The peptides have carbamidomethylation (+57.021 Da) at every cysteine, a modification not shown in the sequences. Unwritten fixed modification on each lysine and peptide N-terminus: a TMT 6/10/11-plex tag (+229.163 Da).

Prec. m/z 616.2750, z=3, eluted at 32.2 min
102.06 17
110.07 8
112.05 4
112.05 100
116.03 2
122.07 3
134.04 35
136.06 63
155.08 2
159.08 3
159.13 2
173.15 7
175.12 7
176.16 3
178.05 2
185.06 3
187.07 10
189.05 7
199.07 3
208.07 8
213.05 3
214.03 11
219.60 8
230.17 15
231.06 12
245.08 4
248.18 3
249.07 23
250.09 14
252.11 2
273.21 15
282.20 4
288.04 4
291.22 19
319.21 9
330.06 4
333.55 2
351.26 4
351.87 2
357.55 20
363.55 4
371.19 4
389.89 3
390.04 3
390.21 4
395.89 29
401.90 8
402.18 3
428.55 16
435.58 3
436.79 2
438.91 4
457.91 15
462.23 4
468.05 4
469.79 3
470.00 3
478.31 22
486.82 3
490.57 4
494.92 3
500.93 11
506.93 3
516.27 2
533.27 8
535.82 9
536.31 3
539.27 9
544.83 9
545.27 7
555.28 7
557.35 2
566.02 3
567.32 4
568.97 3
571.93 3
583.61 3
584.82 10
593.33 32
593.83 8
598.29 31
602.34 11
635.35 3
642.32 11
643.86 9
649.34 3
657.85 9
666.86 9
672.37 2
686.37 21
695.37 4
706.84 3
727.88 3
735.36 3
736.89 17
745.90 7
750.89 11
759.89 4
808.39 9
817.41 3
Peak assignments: 134.04: y_1, 593.33: b_6-H3PO4++, 249.07: y_2, 478.31: b_4-H3PO4++, 686.37: b_8-H3PO4++, 102.06: Imm-E, 230.17: tag ion, 231.06: y_2-H2O, 750.89: b_9-H3PO4++, 642.32: b_6++, 808.39: b_10-H3PO4++, 657.85: b_7-H3PO4++, 535.82: b_5-H3PO4++, 583.61: precursor-H3PO4+++, 735.36: b_8++, 706.84: b_7++, 116.03: y_1-H2O, 436.79: b_3++
What it could be:
1. KRET(+79.97)DDEGEDD | 99%
Mods: phosphorylation on T4
Theoretical neutral mass: 1845.8035 Da
Mass error: -0.2 ppm
Matched intensity: 26%
From protein: Acidic leucine-rich nuclear phosphoprotein 32 family member B (Anp32b, Q9EST5)
Species: Mus musculus
Neutral mass: 1845.803 Da

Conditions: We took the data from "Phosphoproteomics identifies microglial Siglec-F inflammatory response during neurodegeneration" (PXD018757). This sample is of Mus musculus origin. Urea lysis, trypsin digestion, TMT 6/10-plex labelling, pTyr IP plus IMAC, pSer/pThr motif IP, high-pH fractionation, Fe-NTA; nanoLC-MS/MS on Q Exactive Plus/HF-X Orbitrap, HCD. The sample: method: TMT labelled, phosphopeptide enrichment, LC-MS/MS. Digestion enzyme: trypsin. MS2 fragmentation method: HCD.